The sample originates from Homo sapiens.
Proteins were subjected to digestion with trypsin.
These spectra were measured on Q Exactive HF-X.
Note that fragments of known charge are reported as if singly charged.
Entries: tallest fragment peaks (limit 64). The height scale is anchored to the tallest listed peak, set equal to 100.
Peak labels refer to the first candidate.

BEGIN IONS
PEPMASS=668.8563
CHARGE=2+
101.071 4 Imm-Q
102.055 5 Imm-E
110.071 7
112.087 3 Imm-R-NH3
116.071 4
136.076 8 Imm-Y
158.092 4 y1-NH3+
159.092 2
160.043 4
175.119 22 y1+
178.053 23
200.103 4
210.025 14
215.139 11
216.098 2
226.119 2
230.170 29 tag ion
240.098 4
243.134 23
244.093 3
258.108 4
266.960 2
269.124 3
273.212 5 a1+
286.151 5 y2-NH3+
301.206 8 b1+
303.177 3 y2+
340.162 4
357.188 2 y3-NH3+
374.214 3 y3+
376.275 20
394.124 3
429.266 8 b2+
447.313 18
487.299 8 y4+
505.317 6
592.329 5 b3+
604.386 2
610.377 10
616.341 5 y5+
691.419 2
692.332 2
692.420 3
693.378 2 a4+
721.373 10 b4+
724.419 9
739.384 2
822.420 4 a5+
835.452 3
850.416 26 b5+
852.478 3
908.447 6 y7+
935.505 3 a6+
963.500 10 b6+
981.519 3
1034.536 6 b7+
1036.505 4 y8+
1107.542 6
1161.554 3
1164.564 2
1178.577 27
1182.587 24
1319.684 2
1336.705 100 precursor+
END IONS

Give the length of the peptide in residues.
9 residues.

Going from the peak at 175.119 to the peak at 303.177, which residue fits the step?
gap=128.058; residue=glutamine (Q); residue mass=128.059

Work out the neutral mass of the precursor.
1335.698 Da, calculated as (m/z − 1.00728) × 2.

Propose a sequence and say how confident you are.
(tmt)-AQYEEIAQR
Certainty: 0.99
Competing matches: none close

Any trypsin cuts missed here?
There are none.

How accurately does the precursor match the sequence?
Theoretical m/z = 668.8566, thus error = -0.4 ppm.